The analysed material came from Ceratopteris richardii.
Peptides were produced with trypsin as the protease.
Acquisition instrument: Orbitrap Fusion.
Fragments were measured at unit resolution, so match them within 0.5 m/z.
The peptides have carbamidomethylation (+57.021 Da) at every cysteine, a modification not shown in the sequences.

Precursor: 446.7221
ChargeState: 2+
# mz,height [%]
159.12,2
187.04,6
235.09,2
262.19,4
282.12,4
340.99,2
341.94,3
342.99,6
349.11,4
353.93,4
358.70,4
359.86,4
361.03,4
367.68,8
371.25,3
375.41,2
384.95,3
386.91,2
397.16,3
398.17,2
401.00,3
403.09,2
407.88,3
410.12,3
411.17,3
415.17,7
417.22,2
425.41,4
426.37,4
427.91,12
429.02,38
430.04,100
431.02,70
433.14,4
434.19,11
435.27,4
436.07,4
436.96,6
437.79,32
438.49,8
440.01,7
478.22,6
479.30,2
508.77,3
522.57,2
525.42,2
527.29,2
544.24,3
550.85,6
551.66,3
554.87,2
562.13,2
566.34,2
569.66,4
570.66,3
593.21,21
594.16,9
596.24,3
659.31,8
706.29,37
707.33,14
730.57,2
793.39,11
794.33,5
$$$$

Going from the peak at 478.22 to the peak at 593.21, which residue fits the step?
Measured gap 114.99 versus residue mass 115.03: a match to aspartate (D).

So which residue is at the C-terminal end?
Arginine, R.

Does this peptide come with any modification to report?
No reportable modification.

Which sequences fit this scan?
VSIDESSR
Confidence in the match: 0.99
Also possible: nothing close

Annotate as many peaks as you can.
a2 (159.12) | b2 (187.04) | y2 (262.19) | b3-H2O (282.12) | y3 (349.11) | b4 (415.17) | p-H2O^2+ (437.79) | y4 (478.22) | y4 13C (479.30) | b5 (544.24) | y5 (593.21) | y5 13C (594.16) | y6 (706.29) | y6 13C (707.33) | y7 (793.39) | y7 13C (794.33)

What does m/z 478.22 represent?
m/z 478.22 is y4: the last 4 residues (ESSR), charge 1+.

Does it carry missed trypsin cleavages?
Missed cleavages: none.

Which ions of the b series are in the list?
b2, b4 and b5.